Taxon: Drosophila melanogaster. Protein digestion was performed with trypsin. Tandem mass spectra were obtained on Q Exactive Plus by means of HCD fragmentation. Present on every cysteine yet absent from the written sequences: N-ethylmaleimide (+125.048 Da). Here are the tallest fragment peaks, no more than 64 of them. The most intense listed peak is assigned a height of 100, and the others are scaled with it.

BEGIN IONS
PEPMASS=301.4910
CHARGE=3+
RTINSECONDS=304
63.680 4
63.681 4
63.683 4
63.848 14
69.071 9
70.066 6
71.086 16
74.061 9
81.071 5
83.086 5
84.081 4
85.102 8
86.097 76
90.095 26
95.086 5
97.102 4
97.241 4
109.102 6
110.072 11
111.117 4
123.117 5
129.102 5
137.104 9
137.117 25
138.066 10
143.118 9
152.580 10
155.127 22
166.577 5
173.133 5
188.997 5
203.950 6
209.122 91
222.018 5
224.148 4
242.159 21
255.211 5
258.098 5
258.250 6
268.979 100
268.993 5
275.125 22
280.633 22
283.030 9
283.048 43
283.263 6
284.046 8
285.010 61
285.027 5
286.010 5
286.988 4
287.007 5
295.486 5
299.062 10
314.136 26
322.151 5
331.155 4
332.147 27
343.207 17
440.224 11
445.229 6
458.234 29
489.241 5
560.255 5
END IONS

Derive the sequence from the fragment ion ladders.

Since the precursor at m/z 301.4910 has charge 3+, its neutral mass is 901.451 Da.

For the y series, read from the C-terminus and start from water plus a proton (19.018):
y1 155.127: +136.109 = K(+8.01)
y2 242.159: +87.032 = S
y3 343.207: +101.048 = T
y4 458.234: +115.027 = D
What remains between the final y ion and the whole peptide (MH+)? 444.22 = a gap of unknown composition

From a start of one proton (1.007), the b ions read from the N-terminal end:
b2 275.125: +274.118 = perhaps H + H
b3 332.147: +57.022 = G
b4 445.229: +113.082 = L/I
b5 560.255: +115.026 = D
Remainder from the last b ion to MH+ minus water: 324.19 = a gap of unknown composition

Together the steps give <274.118>GLDTSK[+8.0142], with each open stretch written as its mass. Read L as L or I.

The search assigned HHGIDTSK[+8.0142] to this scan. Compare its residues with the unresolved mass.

274.118: HH, 274.118 by calculation
The whole peptide comes to 901.450 Da, against 901.451 measured.

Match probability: 99%
Peak labels:
155.127 → y1
242.159 → y2
343.207 → y3
458.234 → y4
275.125 → b2
138.066 → b2^2+
332.147 → b3
166.577 → b3^2+
445.229 → b4
560.255 → b5
280.633 → b5^2+
331.155 → b6^2+
137.117 → y1-18
224.148 → y2-18
440.224 → y4-18
314.136 → b3-18
322.151 → b6-18^2+
295.486 → precursor-18^3+
74.061 → imm(T)
86.097 → imm(L/I)
110.072 → imm(H)